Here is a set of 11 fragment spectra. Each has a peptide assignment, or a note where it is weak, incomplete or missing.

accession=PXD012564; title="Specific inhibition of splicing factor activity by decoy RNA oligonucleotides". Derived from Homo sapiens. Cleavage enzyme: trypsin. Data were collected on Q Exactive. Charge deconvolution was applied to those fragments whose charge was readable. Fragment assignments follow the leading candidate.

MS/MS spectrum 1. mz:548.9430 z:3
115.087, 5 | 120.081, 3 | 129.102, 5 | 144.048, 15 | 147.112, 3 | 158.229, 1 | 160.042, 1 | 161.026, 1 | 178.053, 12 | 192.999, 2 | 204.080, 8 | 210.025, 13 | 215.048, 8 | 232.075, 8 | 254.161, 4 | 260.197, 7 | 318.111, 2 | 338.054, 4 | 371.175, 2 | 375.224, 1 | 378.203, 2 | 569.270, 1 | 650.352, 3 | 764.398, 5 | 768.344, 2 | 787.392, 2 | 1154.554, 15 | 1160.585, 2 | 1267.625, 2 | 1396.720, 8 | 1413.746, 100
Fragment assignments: 147.112 [y1 +K]; 260.197 [y2 +L]; 375.224 [y3 +D]; 650.352 [y5 +FQ]; 764.398 [y6 +N]; 1160.585 [y10]; 1413.746 [y12 +PR]; 787.392 [y13++ +C[Carbamidomethyl]]; 232.075 [b2 +AC[Carbamidomethyl]]; 768.344 [b7]; 129.102 [y1-H2O]; 1396.720 [y12-NH3]; 204.080 [a2]; 254.161 [int. PR]; 120.081 [imm(F)]
Likeliest peptide: AC[Carbamidomethyl]PRPEGLNFQDLK (prob. 99%)
Formula: C71H113N21O22S
Error: -1.1 ppm
Backbone bonds with an ion: 9 of 13
Order taken from the database: P3-R4, P5-G7, F10-Q11

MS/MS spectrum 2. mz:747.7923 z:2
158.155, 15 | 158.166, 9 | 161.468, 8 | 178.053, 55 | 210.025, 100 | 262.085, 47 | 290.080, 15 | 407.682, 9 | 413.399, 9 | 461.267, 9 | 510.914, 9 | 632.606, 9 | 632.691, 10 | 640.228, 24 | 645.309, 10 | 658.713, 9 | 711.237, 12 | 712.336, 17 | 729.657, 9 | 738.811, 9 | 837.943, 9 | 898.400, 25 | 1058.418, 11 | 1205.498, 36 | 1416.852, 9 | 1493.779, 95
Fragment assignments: 712.336 [y5]; 898.400 [y7 +GE]; 1058.418 [y8 +C[Carbamidomethyl]]; 1205.498 [y9 +F]; 290.080 [b2 +C[Carbamidomethyl]E]; 262.085 [a2]
Likeliest peptide: C[Carbamidomethyl]EFC[Carbamidomethyl]GEFFENR (prob. 90%)
Formula: C64H87N17O21S2
Error: -0.2 ppm
Backbone bonds with an ion: 4 of 10
Order taken from the database: C1-E2, G5-E6, F7-R11

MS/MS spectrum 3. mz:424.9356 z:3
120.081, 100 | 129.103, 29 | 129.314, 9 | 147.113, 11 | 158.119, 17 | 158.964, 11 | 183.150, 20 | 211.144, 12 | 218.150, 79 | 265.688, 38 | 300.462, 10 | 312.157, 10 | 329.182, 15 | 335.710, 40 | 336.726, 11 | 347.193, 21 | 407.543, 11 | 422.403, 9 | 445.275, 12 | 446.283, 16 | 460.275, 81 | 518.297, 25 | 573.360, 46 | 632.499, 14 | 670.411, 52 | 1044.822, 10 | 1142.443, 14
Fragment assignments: 147.113 [y1 +K]; 218.150 [y2 +A]; 347.193 [y3 +E]; 460.275 [y4 +I]; 573.360 [y5 +L]; 670.411 [y6 +P]; 335.710 [y6++]; 129.103 [y1-H2O]; 329.182 [y3-H2O]; 183.150 [int. PL-CO]; 211.144 [int. PL]; 120.081 [imm(F)]
Likeliest peptide: IKTLFPLIEAK (prob. 99%)
Formula: C62H105N13O15
Error: -0.3 ppm
Backbone bonds with an ion: 6 of 10
Order taken from the database: I1-F5

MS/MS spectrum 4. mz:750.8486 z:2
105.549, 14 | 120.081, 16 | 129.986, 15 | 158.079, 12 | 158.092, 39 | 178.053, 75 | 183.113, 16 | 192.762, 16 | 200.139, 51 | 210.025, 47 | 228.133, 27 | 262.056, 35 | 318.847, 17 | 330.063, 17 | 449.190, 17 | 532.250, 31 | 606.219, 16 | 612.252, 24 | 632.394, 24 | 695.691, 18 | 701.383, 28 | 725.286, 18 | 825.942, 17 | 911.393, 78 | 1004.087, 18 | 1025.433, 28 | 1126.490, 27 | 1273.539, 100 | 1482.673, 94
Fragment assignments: 449.190 [y3 +NC[Carbamidomethyl]R]; 612.252 [y4 +Y]; 911.393 [y7 +AEV]; 1025.433 [y8 +N]; 1126.490 [y9 +T]; 1273.539 [y10 +F]; 228.133 [b2 +QV]; 158.092 [y1-NH3]; 200.139 [a2]; 120.081 [imm(F)]
Likeliest peptide: QVFTNAEVYNC[Carbamidomethyl]R (prob. 99%)
Formula: C64H97N19O21S
Error: -0.0 ppm
Backbone bonds with an ion: 6 of 11
Order taken from the database: Q1-V2, A6-V8, N10-R12

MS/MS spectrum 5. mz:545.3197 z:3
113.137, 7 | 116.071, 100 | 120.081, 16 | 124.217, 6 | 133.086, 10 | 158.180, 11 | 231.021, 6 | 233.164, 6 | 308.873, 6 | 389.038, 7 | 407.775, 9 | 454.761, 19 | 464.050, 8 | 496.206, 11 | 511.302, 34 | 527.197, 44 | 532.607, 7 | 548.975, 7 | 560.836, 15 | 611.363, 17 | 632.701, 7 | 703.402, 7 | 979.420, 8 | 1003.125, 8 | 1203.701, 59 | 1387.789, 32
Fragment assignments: 116.071 [y1 +P]; 454.761 [b8++]; 511.302 [b9++ +L]; 560.836 [b10++ +V]; 611.363 [b11++ +T]; 703.402 [b13++ +PS]; 1203.701 [b11-H2O]; 1387.789 [b13-H2O]
Likeliest peptide: RLSLMLHGLVTPSLP (prob. 90%)
Formula: C74H128N20O19S
Error: -0.8 ppm
Backbone bonds with an ion: 6 of 14
Order taken from the database: R1-G8, P12-S13

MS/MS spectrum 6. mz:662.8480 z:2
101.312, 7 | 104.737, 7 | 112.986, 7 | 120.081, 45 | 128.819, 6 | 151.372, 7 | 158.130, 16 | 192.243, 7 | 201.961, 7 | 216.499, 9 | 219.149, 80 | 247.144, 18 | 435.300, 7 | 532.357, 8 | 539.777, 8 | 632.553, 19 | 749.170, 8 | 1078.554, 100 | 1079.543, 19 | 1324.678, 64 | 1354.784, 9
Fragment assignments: 1078.554 [y9]; 539.777 [y9++]; 247.144 [b2 +VF]; 1079.543 [b9]; 219.149 [a2]; 1324.678 [precursor]; 120.081 [imm(F)]
Likeliest peptide: VFNKM[Oxidation]AC[Carbamidomethyl]VLAR (prob. 60%)

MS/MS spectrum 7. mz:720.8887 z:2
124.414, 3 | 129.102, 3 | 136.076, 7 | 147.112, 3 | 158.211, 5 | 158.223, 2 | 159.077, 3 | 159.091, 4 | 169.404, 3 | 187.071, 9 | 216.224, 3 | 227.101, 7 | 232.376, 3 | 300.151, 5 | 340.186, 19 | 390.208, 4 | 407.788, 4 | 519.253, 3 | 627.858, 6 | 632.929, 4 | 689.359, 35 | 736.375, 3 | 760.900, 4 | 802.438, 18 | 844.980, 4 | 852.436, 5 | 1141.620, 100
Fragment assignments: 390.208 [y4]; 519.253 [y5 +E]; 689.359 [y7 +GL]; 802.438 [y8 +L]; 1141.620 [y11 +PEL]; 627.858 [y12++ +L]; 187.071 [b2 +DA]; 300.151 [b3 +L]; 159.077 [a2]; 227.101 [int. PE]; 340.186 [int. LPE]
Likeliest peptide: DALPELLGLEAGSR (prob. 90%)
Formula: C62H105N17O22
Error: +0.6 ppm
Backbone bonds with an ion: 6 of 13
Order taken from the database: D1-A2, P4-L6, G8-L9, A11-R14

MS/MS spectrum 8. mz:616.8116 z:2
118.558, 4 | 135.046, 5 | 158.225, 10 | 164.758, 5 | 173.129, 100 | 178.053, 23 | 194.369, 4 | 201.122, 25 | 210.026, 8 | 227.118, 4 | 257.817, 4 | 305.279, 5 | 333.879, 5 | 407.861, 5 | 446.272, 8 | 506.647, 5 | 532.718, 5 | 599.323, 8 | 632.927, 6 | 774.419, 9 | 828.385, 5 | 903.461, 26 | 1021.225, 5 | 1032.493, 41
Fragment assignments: 446.272 [y3 +WLK]; 774.419 [y6 +AQE]; 903.461 [y7 +E]; 1032.493 [y8 +E]; 201.122 [b2 +SL]; 173.129 [a2]
Likeliest peptide: SLEEAQEWLK (prob. 90%)
Formula: C55H85N13O19
Error: +0.1 ppm
Backbone bonds with an ion: 4 of 9
Order taken from the database: S1-L2, A5-E7, W8-K10

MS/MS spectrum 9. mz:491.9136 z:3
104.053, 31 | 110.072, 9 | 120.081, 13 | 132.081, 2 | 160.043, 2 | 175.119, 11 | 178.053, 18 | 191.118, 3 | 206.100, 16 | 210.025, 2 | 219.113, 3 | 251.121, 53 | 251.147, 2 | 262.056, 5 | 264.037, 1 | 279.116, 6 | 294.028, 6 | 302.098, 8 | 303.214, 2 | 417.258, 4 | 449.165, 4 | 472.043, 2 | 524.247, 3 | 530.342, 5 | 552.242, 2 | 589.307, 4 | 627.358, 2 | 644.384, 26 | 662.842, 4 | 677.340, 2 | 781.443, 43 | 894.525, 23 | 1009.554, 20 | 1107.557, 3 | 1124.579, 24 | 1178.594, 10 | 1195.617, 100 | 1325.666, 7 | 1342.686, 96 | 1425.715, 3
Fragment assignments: 175.119 [y1 +R]; 303.214 [y2 +K]; 417.258 [y3 +N]; 530.342 [y4 +L]; 644.384 [y5 +N]; 781.443 [y6 +H]; 894.525 [y7 +L]; 1009.554 [y8 +D]; 1124.579 [y9 +D]; 1195.617 [y10 +A]; 1342.686 [y11 +F]; 279.116 [b2 +MF]; 627.358 [y5-NH3]; 1107.557 [y9-NH3]; 1178.594 [y10-NH3]; 589.307 [y10-H2O++]; 1325.666 [y11-NH3]; 662.842 [y11-H2O++]; 251.121 [a2]; 191.118 [int. FA-CO]; 219.113 [int. FA]; 302.098 [int. ADD]; 449.165 [int. FADD]; 104.053 [imm(M)]; 110.072 [imm(H)]; 120.081 [imm(F)]
Likeliest peptide: MFADDLHNLNKR (prob. 99%)
Formula: C63H100N20O19S
Error: -0.3 ppm
Backbone bonds with an ion: 11 of 11
Order taken from the database: none

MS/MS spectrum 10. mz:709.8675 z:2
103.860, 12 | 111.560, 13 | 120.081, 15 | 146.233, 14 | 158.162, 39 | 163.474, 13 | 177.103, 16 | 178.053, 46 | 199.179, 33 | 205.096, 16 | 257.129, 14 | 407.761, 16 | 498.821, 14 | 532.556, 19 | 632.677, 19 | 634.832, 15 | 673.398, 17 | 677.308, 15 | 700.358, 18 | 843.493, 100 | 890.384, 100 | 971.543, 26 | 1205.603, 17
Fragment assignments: 673.398 [y6]; 843.493 [y8 +GL]; 971.543 [y9 +Q]; 205.096 [b2 +GF]; 177.103 [a2]; 120.081 [imm(F)]
Likeliest peptide: GFDQQGLNPTTLK (prob. 90%)
Formula: C62H99N17O21
Error: +0.2 ppm
Backbone bonds with an ion: 4 of 12
Order taken from the database: G1-F2, D3-Q4, G6-L7, N8-K13

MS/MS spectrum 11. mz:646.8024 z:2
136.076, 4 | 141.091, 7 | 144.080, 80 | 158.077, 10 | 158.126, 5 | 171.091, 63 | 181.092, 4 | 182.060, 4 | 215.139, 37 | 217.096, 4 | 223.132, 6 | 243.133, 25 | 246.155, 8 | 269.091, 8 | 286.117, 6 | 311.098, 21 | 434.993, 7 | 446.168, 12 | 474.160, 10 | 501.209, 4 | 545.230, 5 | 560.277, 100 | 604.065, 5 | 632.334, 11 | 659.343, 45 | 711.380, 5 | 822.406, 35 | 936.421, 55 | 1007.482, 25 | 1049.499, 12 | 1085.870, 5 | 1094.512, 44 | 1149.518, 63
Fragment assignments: 936.421 [y9]; 1049.499 [y10 +I]; 659.343 [b6]
Likeliest peptide: ENISSKGDEGEK (prob. 90%)
Formula: C51H85N15O24
Error: +0.8 ppm
Backbone bonds with an ion: 3 of 11
Order taken from the database: E1-N2, S4-K6, G7-K12